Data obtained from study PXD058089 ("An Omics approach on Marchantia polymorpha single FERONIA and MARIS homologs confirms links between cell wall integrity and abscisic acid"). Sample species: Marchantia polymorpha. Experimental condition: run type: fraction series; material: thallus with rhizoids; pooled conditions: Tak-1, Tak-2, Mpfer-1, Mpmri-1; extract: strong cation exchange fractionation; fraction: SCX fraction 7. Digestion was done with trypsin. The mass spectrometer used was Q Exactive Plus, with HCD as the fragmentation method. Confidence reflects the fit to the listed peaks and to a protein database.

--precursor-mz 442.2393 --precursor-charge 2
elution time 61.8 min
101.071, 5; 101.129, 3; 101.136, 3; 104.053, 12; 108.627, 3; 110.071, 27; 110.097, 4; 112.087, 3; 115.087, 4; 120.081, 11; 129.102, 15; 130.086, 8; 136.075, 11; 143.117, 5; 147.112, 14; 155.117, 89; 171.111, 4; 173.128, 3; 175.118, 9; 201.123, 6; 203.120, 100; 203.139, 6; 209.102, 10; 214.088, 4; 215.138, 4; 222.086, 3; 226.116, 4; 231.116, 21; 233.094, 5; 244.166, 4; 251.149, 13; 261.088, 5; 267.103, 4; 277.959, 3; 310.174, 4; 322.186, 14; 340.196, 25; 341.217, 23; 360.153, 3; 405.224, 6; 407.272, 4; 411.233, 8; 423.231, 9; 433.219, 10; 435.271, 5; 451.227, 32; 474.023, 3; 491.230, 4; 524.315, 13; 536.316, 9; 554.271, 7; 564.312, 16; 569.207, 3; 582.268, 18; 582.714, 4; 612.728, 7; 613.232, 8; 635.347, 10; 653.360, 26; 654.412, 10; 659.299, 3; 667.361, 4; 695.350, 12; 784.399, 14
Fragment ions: 203.14 y2, 340.20 y3, 411.23 y4, 524.32 y5, 653.36 y6, 784.40 y7, 231.12 b2, 360.15 b3, 322.19 y3-H2O, 635.35 y6-H2O, 203.12 a2, 435.27 int LAHI, 451.23 int ELAH, 104.05 immonium M, 110.07 immonium H
Best candidate: VMELAHIA - 0.99
Modified residues: none; Elemental formula: C39H66N10O11S; Theoretical neutral mass: 882.4633 Da; Precursor mass error: +0.8 ppm; Share of listed intensity explained: 43%; Taxon: Marchantia polymorpha; Neutral mass: 882.464 Da; Specificity: one end was not made by the enzyme; Stretches of unproven order: I7-A8